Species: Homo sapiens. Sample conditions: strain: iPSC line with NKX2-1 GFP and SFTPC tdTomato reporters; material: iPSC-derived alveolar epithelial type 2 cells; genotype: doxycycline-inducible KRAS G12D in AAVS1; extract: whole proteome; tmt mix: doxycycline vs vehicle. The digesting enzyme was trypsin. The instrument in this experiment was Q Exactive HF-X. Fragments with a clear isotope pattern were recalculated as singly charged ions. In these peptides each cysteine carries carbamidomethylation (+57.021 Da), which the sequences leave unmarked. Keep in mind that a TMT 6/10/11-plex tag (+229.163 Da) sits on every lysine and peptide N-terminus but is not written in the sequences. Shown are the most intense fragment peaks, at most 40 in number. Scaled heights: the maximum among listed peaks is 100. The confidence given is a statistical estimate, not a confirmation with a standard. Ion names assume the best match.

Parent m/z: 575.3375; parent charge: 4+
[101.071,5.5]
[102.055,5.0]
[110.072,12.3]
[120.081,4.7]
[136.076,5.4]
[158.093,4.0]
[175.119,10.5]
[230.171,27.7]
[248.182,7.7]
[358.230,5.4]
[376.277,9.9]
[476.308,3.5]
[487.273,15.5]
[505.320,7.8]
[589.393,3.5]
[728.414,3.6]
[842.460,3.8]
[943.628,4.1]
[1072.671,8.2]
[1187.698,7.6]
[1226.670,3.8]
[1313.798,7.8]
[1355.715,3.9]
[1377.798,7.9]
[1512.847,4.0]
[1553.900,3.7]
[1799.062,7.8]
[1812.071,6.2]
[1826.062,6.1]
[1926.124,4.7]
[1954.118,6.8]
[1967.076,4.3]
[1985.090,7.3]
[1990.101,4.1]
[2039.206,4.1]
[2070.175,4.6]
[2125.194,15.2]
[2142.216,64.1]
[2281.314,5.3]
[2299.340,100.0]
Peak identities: y1 175.119 | y6 943.628 | y7 1072.671 | y8 1187.698 | y13 1812.071 | b1 358.230 | b2 487.273 | b4 728.414 | b5 842.460 | b8 1226.670 | b9 1355.715 | b11 1826.062 | b12 1954.118 | y1-NH3 158.093 | y11-NH3 1553.900 | a12 1926.124 | immonium Q 101.071 | immonium E 102.055 | whole tag 230.171
Match: QELQNLRDEIKQLGR
Probability: 99%
Other candidates: -
Bond coverage: 10 of 14; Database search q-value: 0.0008; Protein: Syntaxin-4 (STX4, Q12846); Location: 81-95; Species: Homo sapiens; Measured neutral mass: 2297.321 Da; Order taken from the database: L3-Q4, L6-R7, I10-K11, L13-G14